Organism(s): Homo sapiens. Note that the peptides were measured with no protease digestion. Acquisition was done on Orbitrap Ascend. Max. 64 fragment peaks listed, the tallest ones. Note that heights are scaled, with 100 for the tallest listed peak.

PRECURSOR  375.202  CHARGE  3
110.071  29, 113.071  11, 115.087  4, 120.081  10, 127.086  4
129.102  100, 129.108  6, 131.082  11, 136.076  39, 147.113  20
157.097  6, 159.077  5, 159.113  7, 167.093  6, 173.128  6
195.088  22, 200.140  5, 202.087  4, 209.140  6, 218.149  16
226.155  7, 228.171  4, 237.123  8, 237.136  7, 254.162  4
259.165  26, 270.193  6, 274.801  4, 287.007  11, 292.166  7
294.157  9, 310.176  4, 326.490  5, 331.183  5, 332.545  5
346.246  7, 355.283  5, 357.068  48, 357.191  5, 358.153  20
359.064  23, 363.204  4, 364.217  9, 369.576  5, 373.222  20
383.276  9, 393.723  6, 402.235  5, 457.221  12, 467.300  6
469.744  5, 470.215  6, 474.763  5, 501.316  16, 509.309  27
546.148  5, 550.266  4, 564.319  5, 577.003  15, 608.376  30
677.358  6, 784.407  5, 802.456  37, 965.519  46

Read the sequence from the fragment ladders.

Precursor at m/z 375.202 and 3+, hence neutral mass 1122.584 Da.

y series (read from the C-terminus; start 19.018, water plus a proton):
y1 147.113: +128.095 = K
y2 218.149: +71.036 = A
y3 346.246: +128.097 = K
y4 509.309: +163.063 = Y
y5 608.376: +99.067 = V
y7 802.456: +194.080 = a mass that would fit G + H
y8 965.519: +163.063 = Y
Last y ion to MH+: 158.07 = a mass that would fit A + S, or G + T

These steps get as far as [158.07]Y[194.080]VYKAK, leaving the gaps open.

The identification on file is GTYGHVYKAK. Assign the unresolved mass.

- GT: calculated 158.069, observed 158.07
- GH: calculated 194.080, observed 194.080
Whole peptide: calculated 1122.582 Da, measured 1122.584.

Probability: 0.99
Peak identities:
y1	147.113
y2	218.149
y3	346.246
y4	509.309
y5	608.376
y6^2	373.222
y7	802.456
y8	965.519
b2	159.077
y1-H2O	129.102
y2-H2O	200.140
a2	131.082
internal GHV	294.157
internal YGH	358.153
internal YKA	363.204
internal YGHV	457.221
imm(H)	110.071
imm(Y)	136.076